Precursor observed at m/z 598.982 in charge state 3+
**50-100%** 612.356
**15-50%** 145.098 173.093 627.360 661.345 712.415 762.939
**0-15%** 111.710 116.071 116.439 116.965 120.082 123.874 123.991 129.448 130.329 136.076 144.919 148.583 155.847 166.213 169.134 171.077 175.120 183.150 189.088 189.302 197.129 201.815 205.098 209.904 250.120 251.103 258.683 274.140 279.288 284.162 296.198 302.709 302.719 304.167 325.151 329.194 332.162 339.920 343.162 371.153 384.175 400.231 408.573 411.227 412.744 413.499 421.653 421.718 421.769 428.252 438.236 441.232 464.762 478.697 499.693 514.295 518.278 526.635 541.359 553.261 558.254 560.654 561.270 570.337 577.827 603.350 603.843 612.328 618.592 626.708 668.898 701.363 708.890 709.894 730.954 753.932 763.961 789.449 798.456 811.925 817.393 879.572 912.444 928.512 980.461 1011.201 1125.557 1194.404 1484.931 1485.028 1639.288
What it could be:
* TATSLPVVNFGS(ph)PLRR: 99%
Modified residues: phosphorylation on S12
Formula: C76H128N23O25P
Calculated monoisotopic mass: 1793.9189 Da
Intensity explained: 54%
Backbone bonds with an ion: 7 of 15
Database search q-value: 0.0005
Protein: MAP7 domain-containing protein 2 (MAP7D2, Q96T17)
Residues: 262-277
Taxon: Homo sapiens
Measured neutral mass: 1793.924 Da
Residues the ladder does not order: T1-A2, S4-L5, P6-V7, V8-N9, F10-S12, P13-R15
Fragment matches: y1 at 175.120 | y4 at 541.359 | y7 at 912.444 | y9 at 1125.557 | y11(2+) at 661.345 | y14(2+) at 811.925 | b2 at 173.093 | b3 at 274.140 | y8-98 at 928.512 | y8-98(2+) at 464.762 | y9-98(2+) at 514.295 | y11-98(2+) at 612.356 | y12-98(2+) at 668.898 | y13-98(2+) at 712.415 | y14-98(2+) at 762.939 | y15-98(2+) at 798.456 | b4-18 at 343.162 | a2 at 145.098 | internal PV-28 at 169.134 | internal TS-18 at 171.077 | internal TS at 189.088 | internal PV at 197.129 | internal FG at 205.098 | internal PVV at 296.198 | immonium F at 120.082

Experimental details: Source species: Homo sapiens. Experimental condition: material: brain tissue, perirhinal cortex; clinical group: Alzheimer's disease (Braak stage III-IV); extract: Fe(III)-IMAC phosphopeptide enrichment. Digested with trypsin. The mass spectrometer used was Q Exactive HF, with HCD as the fragmentation method.